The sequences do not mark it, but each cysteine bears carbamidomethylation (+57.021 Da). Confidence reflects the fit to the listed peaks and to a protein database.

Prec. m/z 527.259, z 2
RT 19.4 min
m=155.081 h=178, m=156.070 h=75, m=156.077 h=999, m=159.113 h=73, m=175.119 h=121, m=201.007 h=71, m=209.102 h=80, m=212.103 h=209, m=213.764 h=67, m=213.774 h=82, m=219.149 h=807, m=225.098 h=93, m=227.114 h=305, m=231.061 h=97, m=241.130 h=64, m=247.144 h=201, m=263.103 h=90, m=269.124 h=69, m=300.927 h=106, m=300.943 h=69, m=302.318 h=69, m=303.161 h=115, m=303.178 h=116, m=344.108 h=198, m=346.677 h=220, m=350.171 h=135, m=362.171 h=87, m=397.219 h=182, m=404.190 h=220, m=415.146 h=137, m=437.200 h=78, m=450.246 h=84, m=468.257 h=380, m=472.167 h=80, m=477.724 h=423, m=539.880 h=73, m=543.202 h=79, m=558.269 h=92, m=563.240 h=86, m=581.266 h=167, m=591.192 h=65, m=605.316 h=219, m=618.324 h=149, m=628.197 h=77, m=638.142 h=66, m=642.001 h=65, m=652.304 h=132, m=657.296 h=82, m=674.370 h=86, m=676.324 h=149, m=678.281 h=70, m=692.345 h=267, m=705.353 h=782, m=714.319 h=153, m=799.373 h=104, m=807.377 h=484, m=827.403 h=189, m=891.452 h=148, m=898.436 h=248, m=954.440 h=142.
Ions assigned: 156.077 = y(1), 209.102 = y(2)-H2O, 219.149 = a(2), 225.098 = internal SH, 227.114 = y(2), 247.144 = b(2), 263.103 = internal FD, 303.161 = y(6)++, 346.677 = y(7)++, 362.171 = b(3), 397.219 = y(4), 404.190 = y(8)++, 468.257 = y(5), 477.724 = y(9)++, 605.316 = y(6), 657.296 = b(6), 692.345 = y(7), 714.319 = b(7), 807.377 = y(8), 827.403 = b(8), 898.436 = b(9), 954.440 = y(9)
Assignment: VFDSHAGIAH
Match confidence: almost certain
Other contenders: none close
Elemental formula: C47H68N14O14; Share of listed intensity explained: 57%; Order not shown by the fragments: none

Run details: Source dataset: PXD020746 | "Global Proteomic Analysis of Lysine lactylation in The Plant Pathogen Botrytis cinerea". Sample conditions: organism: Botrytis cinerea; strain: B05.10; material: mycelium; genotype: wild type; medium: YEPD; extract: anti-lactyllysine enriched tryptic peptides. Digestion: trypsin. Fragment spectra were generated by HCD and measured on Q Exactive HF.